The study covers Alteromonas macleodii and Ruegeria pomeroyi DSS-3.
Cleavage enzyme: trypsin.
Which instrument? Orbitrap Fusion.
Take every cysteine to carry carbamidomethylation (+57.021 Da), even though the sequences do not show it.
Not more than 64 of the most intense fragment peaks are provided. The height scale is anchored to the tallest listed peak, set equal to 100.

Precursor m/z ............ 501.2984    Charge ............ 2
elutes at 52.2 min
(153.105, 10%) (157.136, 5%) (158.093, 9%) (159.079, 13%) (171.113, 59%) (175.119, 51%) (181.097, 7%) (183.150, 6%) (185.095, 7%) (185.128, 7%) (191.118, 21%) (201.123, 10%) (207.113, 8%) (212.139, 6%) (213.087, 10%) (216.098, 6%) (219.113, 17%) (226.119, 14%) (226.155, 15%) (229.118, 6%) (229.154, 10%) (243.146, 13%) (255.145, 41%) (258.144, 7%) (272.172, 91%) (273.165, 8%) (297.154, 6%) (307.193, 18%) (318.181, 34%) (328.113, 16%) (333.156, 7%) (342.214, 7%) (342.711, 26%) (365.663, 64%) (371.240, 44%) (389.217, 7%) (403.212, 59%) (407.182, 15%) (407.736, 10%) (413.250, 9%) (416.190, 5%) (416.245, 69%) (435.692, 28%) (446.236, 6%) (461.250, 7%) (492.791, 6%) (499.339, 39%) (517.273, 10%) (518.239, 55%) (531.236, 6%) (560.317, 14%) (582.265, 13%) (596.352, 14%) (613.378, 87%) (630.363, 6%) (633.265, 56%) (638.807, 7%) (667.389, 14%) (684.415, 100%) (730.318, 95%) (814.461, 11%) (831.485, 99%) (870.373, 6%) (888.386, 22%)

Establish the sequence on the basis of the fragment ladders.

Converting the precursor at m/z 501.2984 (2+) to neutral mass gives 1000.582 Da.

Take water plus a proton (19.018) as the start and read the y series from the C-terminus:
y1 175.119: +156.101 = R
y2 272.172: +97.053 = P
y3 371.240: +99.068 = V
y4 499.339: +128.099 = K
y5 613.378: +114.039 = N
y6 684.415: +71.037 = A
y7 831.485: +147.070 = F
How far from the last y ion to MH+? 170.10 = a gap (could be A + V, or G + L/I, in either order)

b ladder, starting at 1.007 for a proton, read from the N-terminus:
b2 171.113: +170.106 = a gap (could be A + V, or G + L/I, in either order)
b3 318.181: +147.068 = F
b4 389.217: +71.036 = A

From these steps alone: <170.106>FANKVPR.

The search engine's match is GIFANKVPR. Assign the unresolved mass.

GI accounts for the 170.106 gap (calc. 170.106).
Calculated mass 1000.582 Da; observed 1000.582 Da.

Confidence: almost certain, 99%
Interpreted peaks: [(153.105, "b_2-H2O"), (158.093, "y_1-NH3"), (171.113, "b_2"), (175.119, "y_1"), (191.118, "int(FA-CO)"), (219.113, "int(FA)"), (243.146, "int(NK)"), (255.145, "y_2-NH3"), (272.172, "y_2"), (307.193, "y_5++"), (318.181, "b_3"), (333.156, "int(FAN)"), (342.214, "int(NKV)"), (342.711, "y_6++"), (371.240, "y_3"), (389.217, "b_4"), (407.736, "y_7-NH3++"), (413.250, "int(ANKV)"), (416.245, "y_7++"), (446.236, "int(IFAN)"), (461.250, "int(FANK)"), (499.339, "y_4"), (596.352, "y_5-NH3"), (613.378, "y_5"), (667.389, "y_6-NH3"), (684.415, "y_6"), (814.461, "y_7-NH3"), (831.485, "y_7")]
Looks chimeric with: LGTPDDMPR, charge 2, m/z 501.24; its peaks: y_3 403.212, y_4 518.239, y_5 633.265, y_6 730.318, y_8 888.386